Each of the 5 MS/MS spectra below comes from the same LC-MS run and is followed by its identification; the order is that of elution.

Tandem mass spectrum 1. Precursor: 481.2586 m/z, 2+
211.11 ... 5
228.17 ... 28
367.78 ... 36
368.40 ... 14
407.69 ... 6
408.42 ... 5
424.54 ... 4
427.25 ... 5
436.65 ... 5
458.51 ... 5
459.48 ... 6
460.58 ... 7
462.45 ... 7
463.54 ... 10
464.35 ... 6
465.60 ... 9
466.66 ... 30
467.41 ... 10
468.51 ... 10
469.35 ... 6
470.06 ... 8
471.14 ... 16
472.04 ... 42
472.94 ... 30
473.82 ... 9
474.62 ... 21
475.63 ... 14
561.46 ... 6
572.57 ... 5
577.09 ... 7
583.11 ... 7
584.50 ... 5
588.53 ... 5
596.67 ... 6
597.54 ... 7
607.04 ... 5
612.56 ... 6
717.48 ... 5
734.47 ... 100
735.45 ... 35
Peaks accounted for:
b2-NH3: 211.11
b2: 228.17
y6++: 367.78
precursor-H2O++: 472.04
y6-NH3: 717.48
y6: 734.47
y6 iso1: 735.45
Top candidate: INPGLEYR
Confidence: highly likely, 90%

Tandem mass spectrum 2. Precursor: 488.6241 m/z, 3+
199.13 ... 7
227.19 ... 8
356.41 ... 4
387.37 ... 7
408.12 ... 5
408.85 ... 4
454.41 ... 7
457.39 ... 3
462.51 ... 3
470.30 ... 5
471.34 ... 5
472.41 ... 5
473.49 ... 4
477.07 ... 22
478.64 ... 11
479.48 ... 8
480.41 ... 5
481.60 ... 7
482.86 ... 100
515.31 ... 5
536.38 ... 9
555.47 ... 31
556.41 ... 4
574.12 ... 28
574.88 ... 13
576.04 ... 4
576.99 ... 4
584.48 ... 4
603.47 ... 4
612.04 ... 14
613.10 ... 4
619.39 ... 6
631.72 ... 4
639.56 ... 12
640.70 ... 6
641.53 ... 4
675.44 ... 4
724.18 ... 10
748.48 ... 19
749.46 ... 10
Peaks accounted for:
y4-NH3: 470.30
precursor-H2O+++: 482.86
y10++: 612.04
Top candidate: LKQLHEEVNLLK
Confidence: highly likely, 85%

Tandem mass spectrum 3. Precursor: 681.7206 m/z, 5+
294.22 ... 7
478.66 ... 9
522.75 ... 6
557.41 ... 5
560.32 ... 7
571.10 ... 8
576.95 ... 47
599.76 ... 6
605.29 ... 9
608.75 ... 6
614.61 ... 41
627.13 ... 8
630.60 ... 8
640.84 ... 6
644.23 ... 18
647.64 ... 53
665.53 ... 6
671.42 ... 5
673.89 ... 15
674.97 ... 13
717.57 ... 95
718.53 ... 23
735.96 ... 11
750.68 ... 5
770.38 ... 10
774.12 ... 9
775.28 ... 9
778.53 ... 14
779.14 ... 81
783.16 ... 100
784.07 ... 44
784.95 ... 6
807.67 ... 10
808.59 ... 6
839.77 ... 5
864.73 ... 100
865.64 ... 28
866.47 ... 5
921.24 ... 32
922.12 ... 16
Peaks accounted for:
y2: 294.22
b10++ or b15+++: 576.95
b16+++: 614.61
y17+++ or y11++: 673.89
y12++: 717.57
y6-NH3: 770.38
y13++: 783.16
b14++: 807.67
b15++: 864.73
b16++: 921.24
Top candidate: GDPHYSFNHPFSINNLMSSSEQQHKLDFK
Confidence: highly likely, 90%

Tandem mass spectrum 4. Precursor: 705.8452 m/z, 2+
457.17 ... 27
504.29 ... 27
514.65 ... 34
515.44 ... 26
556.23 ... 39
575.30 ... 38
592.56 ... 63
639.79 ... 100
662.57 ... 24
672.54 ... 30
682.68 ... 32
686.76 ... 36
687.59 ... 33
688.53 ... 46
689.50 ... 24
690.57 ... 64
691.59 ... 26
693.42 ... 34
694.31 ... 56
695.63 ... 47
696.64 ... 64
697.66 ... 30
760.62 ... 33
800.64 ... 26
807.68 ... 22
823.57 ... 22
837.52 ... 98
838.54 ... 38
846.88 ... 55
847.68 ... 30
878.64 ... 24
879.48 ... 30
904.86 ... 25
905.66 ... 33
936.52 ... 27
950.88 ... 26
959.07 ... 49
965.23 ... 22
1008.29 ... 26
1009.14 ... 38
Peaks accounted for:
b4-H2O: 457.17
y4: 504.29
b5-H2O: 556.23
y5: 575.30
y6: 690.57
y6 iso1: 691.59
precursor-H2O++: 696.64
y7: 837.52
y7 iso1: 838.54
y8: 936.52
Top candidate: ESEEVFDALMLK
Confidence: highly likely, 90%

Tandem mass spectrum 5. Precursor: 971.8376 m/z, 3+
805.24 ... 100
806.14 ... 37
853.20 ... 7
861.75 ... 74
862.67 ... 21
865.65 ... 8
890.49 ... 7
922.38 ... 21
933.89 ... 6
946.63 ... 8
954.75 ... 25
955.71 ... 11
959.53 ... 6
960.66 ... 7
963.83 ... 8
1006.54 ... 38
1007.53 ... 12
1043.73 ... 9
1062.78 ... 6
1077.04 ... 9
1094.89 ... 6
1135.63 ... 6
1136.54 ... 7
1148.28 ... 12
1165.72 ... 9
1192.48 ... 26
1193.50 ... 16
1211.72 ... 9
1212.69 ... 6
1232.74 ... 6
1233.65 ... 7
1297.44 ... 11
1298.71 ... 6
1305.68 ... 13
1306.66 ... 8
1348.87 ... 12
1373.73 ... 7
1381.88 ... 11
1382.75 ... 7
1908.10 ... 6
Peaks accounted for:
b15++: 805.24
b16++: 861.75
b18++: 954.75
y9: 1006.54
y9 iso1: 1007.53
b20++: 1077.04
y10: 1135.63
y11: 1192.48
y11 iso1: 1193.50
b11: 1211.72
b11 iso1: 1212.69
b23++: 1232.74
b24++: 1297.44
y12: 1305.68
y12 iso1: 1306.66
b13: 1381.88
b13 iso1: 1382.75
b18: 1908.10
Top candidate: TPILPANVQNYGLNIIGEPFLQAETSN
Confidence: highly likely, 90%

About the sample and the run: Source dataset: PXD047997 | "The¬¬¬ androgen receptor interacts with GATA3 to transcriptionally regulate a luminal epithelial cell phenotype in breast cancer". Sample: Homo sapiens. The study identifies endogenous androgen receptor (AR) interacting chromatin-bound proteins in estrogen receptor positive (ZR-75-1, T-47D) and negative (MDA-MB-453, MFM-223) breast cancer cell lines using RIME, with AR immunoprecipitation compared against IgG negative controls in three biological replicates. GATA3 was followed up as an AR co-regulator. The sample: material: breast cancer cell line chromatin; extract: chromatin immunoprecipitation (RIME). The peptides result from digestion with trypsin. The measurements used LTQ Orbitrap Velos as the mass spectrometer and CID for fragmentation. Fragment tolerance: 0.5 m/z.